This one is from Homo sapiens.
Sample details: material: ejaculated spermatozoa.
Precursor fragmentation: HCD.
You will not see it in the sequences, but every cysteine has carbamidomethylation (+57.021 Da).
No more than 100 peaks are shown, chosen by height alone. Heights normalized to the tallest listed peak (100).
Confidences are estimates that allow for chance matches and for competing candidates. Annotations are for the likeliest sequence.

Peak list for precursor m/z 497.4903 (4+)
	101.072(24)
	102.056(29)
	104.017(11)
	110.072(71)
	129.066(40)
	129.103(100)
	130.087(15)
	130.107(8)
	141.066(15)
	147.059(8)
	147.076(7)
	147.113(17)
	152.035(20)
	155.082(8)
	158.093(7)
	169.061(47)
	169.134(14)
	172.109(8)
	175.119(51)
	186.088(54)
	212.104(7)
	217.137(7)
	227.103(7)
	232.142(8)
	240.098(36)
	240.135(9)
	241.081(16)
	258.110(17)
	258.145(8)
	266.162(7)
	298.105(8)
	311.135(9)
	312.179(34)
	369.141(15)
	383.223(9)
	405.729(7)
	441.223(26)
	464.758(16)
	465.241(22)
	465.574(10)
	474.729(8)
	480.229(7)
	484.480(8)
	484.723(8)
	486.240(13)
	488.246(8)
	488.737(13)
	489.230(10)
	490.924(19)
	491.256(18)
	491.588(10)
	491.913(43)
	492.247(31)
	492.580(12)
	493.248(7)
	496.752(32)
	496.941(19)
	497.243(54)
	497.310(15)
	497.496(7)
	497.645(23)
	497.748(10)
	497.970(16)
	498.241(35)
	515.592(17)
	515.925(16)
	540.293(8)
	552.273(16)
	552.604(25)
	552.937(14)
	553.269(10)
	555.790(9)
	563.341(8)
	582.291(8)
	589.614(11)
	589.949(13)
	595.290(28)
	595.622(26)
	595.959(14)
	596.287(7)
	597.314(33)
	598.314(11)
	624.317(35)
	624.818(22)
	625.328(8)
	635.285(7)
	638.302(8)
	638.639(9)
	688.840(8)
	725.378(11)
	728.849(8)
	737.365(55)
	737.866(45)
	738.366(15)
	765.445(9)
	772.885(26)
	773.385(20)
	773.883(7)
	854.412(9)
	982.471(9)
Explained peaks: 175.119 [y1]; 312.179 [y2]; 441.223 [y3]; 540.293 [y4]; 597.314 [y5]; 725.378 [y6]; 854.412 [y7]; 982.471 [y8]; 555.790 [y9++]; 624.317 [y10++]; 688.840 [y11++]; 737.365 [y12++]; 491.913 [y12+++]; 772.885 [y13++]; 515.592 [y13+++]; 186.088 [b2]; 728.849 [y12-NH3++]; 169.061 [b2-NH3]; 298.105 [b3-NH3]; 158.093 [a2]; 227.103 [int(PE)]; 240.098 [int(QE-H2O)]; 258.110 [int(QE)]; 266.162 [int(HK)]; 101.072 [immonium Q]; 102.056 [immonium E]; 110.072 [immonium H]; 492.247 [y12+++ M+1]; 492.580 [y12+++ M+2]; 515.925 [y13+++ M+1]; 598.314 [y5 M+1]; 624.818 [y10++ M+1]; 737.866 [y12++ M+1]; 738.366 [y12++ M+2]; 773.385 [y13++ M+1]; 773.883 [y13++ M+2]
Match: GQEQAPEHKQEQGVEHR
Estimated confidence: 99%
Not ruled out: none found
Modified residues: none | Chemical formula: C81H127N29O30 | Precursor mass error: +0.9 ppm | Explained intensity: 47% | Protein match: Acrosin-binding protein (ACRBP, Q8NEB7) | Precursor neutral mass: 1985.932 Da | Residues the ladder does not order: G1-Q2, E3-Q4